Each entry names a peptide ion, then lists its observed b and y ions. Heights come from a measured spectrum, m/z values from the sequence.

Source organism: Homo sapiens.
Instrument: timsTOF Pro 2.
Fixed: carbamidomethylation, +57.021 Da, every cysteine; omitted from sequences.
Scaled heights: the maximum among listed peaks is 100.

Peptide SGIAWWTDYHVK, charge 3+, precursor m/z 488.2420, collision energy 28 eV
258.1448 32 b3
329.1819 35 b4
383.2401 28 y3
474.7323 34 y7²⁺
515.2612 54 b5
546.3035 32 y4
567.7720 53 y8²⁺
603.2905 26 y9²⁺
659.8326 42 y10²⁺
661.3304 80 y5
762.3781 71 y6
802.3882 38 b7
948.4574 100 y7
1134.5367 28 y8
1205.5739 5 y9

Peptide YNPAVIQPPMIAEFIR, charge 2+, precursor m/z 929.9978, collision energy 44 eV
446.2034 50 b4
545.2719 80 b5
635.3511 59 y5
658.3559 35 b6
786.4145 50 b7
883.4672 38 b8
1073.5812 100 y9
1111.5604 52 b10
1201.6398 65 y10
1314.7239 35 y11
1413.7922 29 y12

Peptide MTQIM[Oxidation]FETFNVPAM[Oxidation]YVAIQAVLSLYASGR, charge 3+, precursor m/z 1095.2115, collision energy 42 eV
390.2096 96 y4
553.2729 61 y5
866.4730 59 y8
963.5113 100 y18²⁺
965.5414 51 y9
1348.7583 41 y13

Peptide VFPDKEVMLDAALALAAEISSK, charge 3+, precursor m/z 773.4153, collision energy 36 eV
247.1441 40 b2
321.1768 46 y3
344.1969 4 b3
409.7345 18 y8²⁺
434.2609 33 y4
459.2238 13 b4
501.7951 19 y10²⁺
563.3035 35 y5
572.8323 16 y12²⁺
587.3188 12 b5
587.7943 19 b10²⁺
623.3128 25 b11²⁺
634.3406 100 y6
658.8314 94 b12²⁺
705.3777 76 y7
715.3734 13 b13²⁺
716.3614 22 b6
750.8920 20 b14²⁺
807.4340 26 b15²⁺
815.4298 16 b7
818.4618 27 y8
842.9526 22 b16²⁺
878.4711 17 b17²⁺
889.4989 88 y9
942.9924 9 b18²⁺
946.4703 17 b8
1002.5830 24 y10
1036.5508 35 y20²⁺
1043.0504 14 b20²⁺
1059.5543 8 b9
1073.6201 27 y11
1144.6572 10 y12
1174.5813 12 b10
1245.6184 14 b11
1259.6842 8 y13
1316.6555 17 b12

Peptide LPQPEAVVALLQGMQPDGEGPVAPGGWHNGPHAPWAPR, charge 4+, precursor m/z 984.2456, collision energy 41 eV
343.2088 25 y3
529.2881 5 y4
626.3409 38 y5
636.3351 27 b6
735.4036 19 b7
818.8976 100 y15²⁺
834.4370 32 y7
834.4720 38 b8
854.4162 48 y16²⁺
905.5091 37 b9
931.4897 56 y8
952.4768 42 y18²⁺
980.9875 33 y19²⁺
988.5112 30 y9
1018.5931 97 b10
1045.5088 27 y20²⁺
1074.0195 26 y21²⁺
1102.5541 37 y10
1131.5330 21 y22²⁺
1131.6772 44 b11
1180.0594 90 y23²⁺
1239.6130 5 y11
1244.0887 48 y24²⁺
1259.7358 19 b12
1309.6089 41 y25²⁺
1316.7573 36 b13
1338.1196 40 y26²⁺
1402.1489 40 y27²⁺
1416.7106 36 b28²⁺
1447.7977 5 b14
1458.6910 23 y28²⁺
1575.8563 25 b15
1636.7880 28 y15

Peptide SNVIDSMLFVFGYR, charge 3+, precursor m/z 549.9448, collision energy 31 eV
395.2037 100 y3
414.2347 81 b4
542.2722 88 y4
616.2937 72 b6
641.3406 50 y5
747.3342 53 b7
788.4090 77 y6
901.4930 76 y7

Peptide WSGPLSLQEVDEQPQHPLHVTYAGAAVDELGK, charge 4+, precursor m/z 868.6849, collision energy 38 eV
274.1186 39 b2
317.2183 33 y3
331.1401 37 b3
446.2609 42 y4
465.7482 58 y10²⁺
541.2769 58 b5
547.2798 41 y11²⁺
561.2878 46 y5
628.3090 34 b6
647.3379 55 y13²⁺
660.3563 28 y6
715.8674 41 y14²⁺
731.3934 26 y7
741.3930 30 b7
802.4305 68 y8
820.9358 93 y16²⁺
859.4520 100 y9
869.4516 49 b8
889.4652 39 y17²⁺
916.4341 49 b16²⁺
930.4891 73 y10
998.4942 37 b9
1002.0209 88 y19²⁺
1066.0502 51 y20²⁺
1090.0320 48 b19²⁺
1093.5524 35 y11
1097.5626 52 b10
1139.5662 20 b20²⁺
1188.0850 42 y22²⁺
1190.0901 31 b21²⁺
1194.6001 17 y12
1212.5895 33 b11
1237.6191 49 y23²⁺
1293.6685 21 y13
1302.1405 34 y24²⁺
1335.6510 34 b24²⁺
1469.6907 17 b13
1522.7698 45 y28²⁺